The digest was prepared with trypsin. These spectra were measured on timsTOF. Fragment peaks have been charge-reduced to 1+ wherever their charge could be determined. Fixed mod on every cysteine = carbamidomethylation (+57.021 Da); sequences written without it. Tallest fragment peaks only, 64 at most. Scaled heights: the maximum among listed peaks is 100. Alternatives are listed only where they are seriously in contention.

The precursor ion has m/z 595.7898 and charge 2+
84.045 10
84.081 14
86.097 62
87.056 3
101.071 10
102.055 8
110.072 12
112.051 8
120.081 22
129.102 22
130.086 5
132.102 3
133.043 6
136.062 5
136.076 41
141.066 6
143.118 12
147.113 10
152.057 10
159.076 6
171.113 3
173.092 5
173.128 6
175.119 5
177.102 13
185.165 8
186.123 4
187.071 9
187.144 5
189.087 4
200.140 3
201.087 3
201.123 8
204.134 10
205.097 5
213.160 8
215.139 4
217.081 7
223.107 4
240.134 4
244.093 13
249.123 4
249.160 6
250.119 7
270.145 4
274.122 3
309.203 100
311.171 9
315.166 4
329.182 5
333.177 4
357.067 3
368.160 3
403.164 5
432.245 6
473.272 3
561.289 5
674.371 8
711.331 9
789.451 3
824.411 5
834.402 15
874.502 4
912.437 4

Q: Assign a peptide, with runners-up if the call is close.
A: ADGLCLEVEGK
Confidence: 99%

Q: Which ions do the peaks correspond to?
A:
  84.05 Imm-E-H2O
  84.08 Imm-K-NH3
  86.10 Imm-L/I
  102.06 Imm-E
  129.10 y1-H2O
  130.09 y1-NH3
  133.04 Imm-C(cam)
  147.11 y1
  159.08 a2
  186.12 y2-H2O
  187.07 b2
  204.13 y2
  244.09 b3
  315.17 y3-H2O
  333.18 y3
  403.16 int CLE
  432.25 y4
  561.29 y5
  674.37 y6
  834.40 y7

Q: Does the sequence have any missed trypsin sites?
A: None present.

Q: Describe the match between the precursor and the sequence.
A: Taking 595.7897 as the calculated m/z, the error equals +0.1 ppm.

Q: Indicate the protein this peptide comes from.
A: Translationally-controlled tumor protein (Tpt1, P63028), residues 24 to 34.

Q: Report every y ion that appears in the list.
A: y1, y2, y3, y4, y5, y6 and y7.